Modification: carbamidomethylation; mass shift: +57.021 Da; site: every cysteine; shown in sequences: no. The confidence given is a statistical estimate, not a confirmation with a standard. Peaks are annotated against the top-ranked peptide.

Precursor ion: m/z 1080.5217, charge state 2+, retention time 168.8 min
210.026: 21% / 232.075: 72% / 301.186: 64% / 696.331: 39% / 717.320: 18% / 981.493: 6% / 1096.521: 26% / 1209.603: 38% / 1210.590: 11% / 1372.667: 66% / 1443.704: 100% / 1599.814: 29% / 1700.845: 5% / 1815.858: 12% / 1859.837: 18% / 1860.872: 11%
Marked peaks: 232.075 [b2], 301.186 [y3], 696.331 [y6], 717.320 [b7], 981.493 [y9], 1096.521 [y10], 1209.603 [y11], 1372.667 [y12], 1443.704 [y13], 1599.814 [y15], 1700.845 [y16], 1815.858 [y17], 1859.837 [b17]
Candidate sequences: {"ACIDTGVAYLDTAIHEEPGK": "very high, 99%"}
Mods: only the fixed ones | Molecular formula: C93H146N24O33S | Matched intensity: 92% | Cleavages seen: 11 of 19 | Neutral mass: 2159.029 Da

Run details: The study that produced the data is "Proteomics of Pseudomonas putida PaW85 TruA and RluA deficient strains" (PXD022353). Species of origin: Pseudomonas putida KT2440. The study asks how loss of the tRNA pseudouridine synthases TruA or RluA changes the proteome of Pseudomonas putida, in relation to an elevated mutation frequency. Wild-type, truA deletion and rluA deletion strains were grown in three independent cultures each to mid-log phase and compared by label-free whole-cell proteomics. Experimental condition: strain: PaW85 (KT2440 isogenic); material: whole cells; genotype: wild type; medium: M9 glucose + casamino acids; time: mid-log phase. The digestion used trypsin. Acquisition was done on LTQ Orbitrap XL.